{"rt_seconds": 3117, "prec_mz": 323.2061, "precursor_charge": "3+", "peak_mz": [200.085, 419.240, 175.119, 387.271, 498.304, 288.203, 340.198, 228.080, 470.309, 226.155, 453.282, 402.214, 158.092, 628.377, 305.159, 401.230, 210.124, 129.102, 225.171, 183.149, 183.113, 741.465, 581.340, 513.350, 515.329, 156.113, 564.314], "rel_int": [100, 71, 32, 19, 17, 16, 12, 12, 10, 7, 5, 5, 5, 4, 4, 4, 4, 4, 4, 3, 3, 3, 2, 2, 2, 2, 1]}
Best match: KPNLQVLR
Estimated confidence: high
Other contenders: none found
Chemical formula: C43H78N14O11
Explained intensity: 34%
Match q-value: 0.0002
Source protein: DNA topoisomerase 3-alpha (TOP3A, Q13472)
Position in protein: 168-175
Species: Homo sapiens
Residues whose order the peaks leave open: K1-P2
Ions assigned:
158.092: y1-NH3
175.119: y1
226.155: b2
288.203: y2
340.198: b3
387.271: y3
453.282: b4
498.304: y4-NH3
515.329: y4
564.314: b5-NH3
581.340: b5

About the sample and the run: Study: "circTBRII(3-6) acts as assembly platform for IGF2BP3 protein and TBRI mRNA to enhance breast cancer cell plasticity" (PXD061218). The sample under study is from Homo sapiens. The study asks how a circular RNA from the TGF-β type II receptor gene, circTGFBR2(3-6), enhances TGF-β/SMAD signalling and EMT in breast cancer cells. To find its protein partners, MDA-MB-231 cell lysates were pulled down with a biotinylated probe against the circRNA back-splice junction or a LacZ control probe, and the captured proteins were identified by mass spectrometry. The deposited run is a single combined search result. The proteins had been digested by trypsin. The instrument in this experiment was Orbitrap Exploris 480; ions were fragmented by HCD.